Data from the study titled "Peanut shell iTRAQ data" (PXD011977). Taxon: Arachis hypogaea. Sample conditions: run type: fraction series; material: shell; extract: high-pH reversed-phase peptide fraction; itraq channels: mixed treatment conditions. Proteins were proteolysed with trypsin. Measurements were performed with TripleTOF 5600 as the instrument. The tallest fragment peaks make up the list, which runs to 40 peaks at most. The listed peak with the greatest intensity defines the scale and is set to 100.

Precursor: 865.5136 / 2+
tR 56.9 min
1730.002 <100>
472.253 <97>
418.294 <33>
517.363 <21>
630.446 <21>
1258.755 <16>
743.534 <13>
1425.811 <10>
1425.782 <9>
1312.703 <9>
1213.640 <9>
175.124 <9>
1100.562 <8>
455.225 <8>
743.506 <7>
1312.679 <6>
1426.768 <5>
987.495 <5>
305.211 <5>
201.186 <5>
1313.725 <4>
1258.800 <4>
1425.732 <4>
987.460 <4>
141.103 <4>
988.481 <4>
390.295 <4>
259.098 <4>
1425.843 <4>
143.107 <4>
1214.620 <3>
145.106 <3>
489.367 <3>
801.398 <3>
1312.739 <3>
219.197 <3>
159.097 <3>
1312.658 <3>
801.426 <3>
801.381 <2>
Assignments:
- y(4), 472.253
- y(7), 801.398
- y(8), 987.495
- y(9), 1100.562
- y(10), 1213.640
- y(11), 1312.739
- b(1), 418.294
- b(2), 517.363
- b(3), 630.446
- b(4), 743.534
- b(8), 1258.755
- y(4)-NH3, 455.225
- a(1), 390.295
- a(2), 489.367
- prec, 1730.002
- tag ion, 305.211
Hits:
#1 (itraq8)-LVLLWTLDPAER | 99%
PTMs: an iTRAQ 8-plex tag on the N-terminus | Molecular formula: C74[13C]7H132N19[15N]O21 | Mass error: +2.6 ppm | Bond coverage: 6 of 11 | Order taken from the database: T6-D8, P9-R12